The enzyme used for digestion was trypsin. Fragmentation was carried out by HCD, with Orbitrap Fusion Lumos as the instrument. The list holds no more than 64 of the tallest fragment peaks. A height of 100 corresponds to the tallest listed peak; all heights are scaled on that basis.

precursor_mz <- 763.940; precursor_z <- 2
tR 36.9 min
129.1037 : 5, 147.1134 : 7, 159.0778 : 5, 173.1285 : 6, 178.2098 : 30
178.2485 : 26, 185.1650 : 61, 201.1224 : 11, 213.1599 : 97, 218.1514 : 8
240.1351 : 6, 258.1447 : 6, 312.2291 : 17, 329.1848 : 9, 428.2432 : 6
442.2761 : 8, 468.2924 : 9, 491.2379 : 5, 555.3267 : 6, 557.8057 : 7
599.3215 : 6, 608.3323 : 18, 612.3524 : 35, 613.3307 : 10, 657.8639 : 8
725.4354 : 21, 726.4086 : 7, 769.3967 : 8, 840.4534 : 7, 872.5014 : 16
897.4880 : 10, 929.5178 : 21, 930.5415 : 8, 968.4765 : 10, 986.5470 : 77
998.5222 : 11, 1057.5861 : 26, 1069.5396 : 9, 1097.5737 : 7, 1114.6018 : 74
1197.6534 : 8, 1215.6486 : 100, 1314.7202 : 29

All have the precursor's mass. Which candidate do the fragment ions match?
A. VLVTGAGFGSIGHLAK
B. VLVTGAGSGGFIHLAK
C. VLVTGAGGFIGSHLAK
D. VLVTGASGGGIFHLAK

Option: C; peptide: VLVTGAGGFIGSHLAK. How many b and y ions does each candidate match? 15 for A, 14 for B, 18 for C and 13 for D.

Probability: 99%
Interpreted peaks: 129.1037 y(1)-18, 147.1134 y(1), 159.0778 TG internal, 185.1650 a(2), 201.1224 y(2)-17, 213.1599 b(2), 218.1514 y(2), 240.1351 VTG-18 internal, 258.1447 VTG internal, 312.2291 b(3), 329.1848 VTGA internal, 428.2432 y(8)-17^2, 468.2924 y(4), 555.3267 y(5), 557.8057 y(12)^2, 599.3215 y(13)-18^2, 608.3323 y(13)^2, 612.3524 y(6), 657.8639 y(14)^2, 725.4354 y(7), 872.5014 y(8), 929.5178 y(9), 986.5470 y(10), 1057.5861 y(11), 1097.5737 y(12)-17, 1114.6018 y(12), 1197.6534 y(13)-18, 1215.6486 y(13), 1314.7202 y(14)